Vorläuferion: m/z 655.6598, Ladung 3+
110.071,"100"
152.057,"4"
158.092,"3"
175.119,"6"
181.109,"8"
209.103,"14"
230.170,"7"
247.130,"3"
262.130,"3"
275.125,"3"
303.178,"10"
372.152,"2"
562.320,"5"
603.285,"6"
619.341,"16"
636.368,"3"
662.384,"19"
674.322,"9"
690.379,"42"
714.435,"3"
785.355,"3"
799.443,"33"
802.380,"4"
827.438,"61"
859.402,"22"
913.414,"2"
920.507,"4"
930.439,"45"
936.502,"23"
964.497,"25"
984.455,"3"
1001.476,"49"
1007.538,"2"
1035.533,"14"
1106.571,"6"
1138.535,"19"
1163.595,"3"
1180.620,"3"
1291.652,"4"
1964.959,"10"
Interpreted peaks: 175.119 -> y1 | 303.178 -> y3 | 603.285 -> y6 | 674.322 -> y7 | 802.380 -> y8 | 859.402 -> y9 | 930.439 -> y10 | 1001.476 -> y11 | 1138.535 -> y12 | 562.320 -> b3 | 619.341 -> b4 | 690.379 -> b5 | 827.438 -> b6 | 964.497 -> b7 | 1035.533 -> b8 | 1106.571 -> b9 | 1163.595 -> b10 | 1291.652 -> b11 | 158.092 -> y1-NH3 | 785.355 -> y8-NH3 | 913.414 -> y10-NH3 | 984.455 -> y11-NH3 | 662.384 -> a5 | 799.443 -> a6 | 936.502 -> a7 | 1007.538 -> a8 | 1964.959 -> prec | 181.109 -> internal AH-CO | 209.103 -> internal AH | 247.130 -> internal HH-CO | 275.125 -> internal HH | 372.152 -> internal AGNE | 110.071 -> immonium H | 230.170 -> intact tag
First choice: [TMT6plex]-FGQGAHHAAGQAGNEAGR
Reliability: 99%
Other possibilities: none close
Precursor mass error: +0.6 ppm
Matched intensity: 97%
Bonds covered: 12 of 17
Protein: Suprabasin (SBSN, Q6UWP8)
Residues the ladder does not order: F1-Q3, G13-E15, A16-G17

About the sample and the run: The sample material stems from Homo sapiens. The sample was digested using trypsin. The instrument was Q Exactive HF-X. The peak lists were processed by MaxQuant, which moves fragments of known charge to their 1+ m/z.